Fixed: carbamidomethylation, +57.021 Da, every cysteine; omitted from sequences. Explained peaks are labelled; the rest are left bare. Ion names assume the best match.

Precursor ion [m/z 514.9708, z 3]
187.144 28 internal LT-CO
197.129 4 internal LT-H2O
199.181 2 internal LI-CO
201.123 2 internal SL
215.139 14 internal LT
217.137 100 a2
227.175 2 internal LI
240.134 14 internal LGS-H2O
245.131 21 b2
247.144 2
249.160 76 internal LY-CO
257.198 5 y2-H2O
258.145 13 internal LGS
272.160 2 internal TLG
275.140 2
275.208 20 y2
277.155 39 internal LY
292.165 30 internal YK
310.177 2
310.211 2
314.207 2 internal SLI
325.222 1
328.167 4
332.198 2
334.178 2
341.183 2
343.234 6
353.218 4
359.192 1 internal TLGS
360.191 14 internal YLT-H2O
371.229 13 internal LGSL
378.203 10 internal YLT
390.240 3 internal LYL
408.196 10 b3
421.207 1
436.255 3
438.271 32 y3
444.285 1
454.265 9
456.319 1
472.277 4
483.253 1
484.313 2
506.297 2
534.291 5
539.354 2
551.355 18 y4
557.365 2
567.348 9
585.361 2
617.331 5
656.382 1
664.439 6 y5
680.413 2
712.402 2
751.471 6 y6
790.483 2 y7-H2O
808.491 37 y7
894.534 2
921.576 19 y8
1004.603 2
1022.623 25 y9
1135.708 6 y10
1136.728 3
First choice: MLYLTLGSLIYKK
Confidence: 99%
Modified residues: none
Mass error: +0.9 ppm
Explained intensity: 87%
Bonds covered: 10 of 12
Precursor neutral mass: 1541.891 Da
Residues whose order the peaks leave open: M1-L2

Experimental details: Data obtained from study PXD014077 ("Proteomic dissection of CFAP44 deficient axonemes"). The sample derives from Leishmania mexicana MHOM/GT/2001/U1103. Promastigotes extracted with 1% octylglucoside, then 1M NaCl; flagellar skeletons purified by sucrose gradient centrifugation; FASP tryptic digestion; LC-MS/MS on Q Exactive; label-free quantitation (SINQ). Recorded for this sample: strain: MHOM/GT/2001/U1103 Cas9 T7; material: flagellar skeletons (axonemes) of promastigotes; genotype: parental (Cas9 T7); extract: detergent- and salt-insoluble flagellar skeleton fraction. The protease here was trypsin. Peptides were fragmented with HCD and the spectra were recorded on Q Exactive.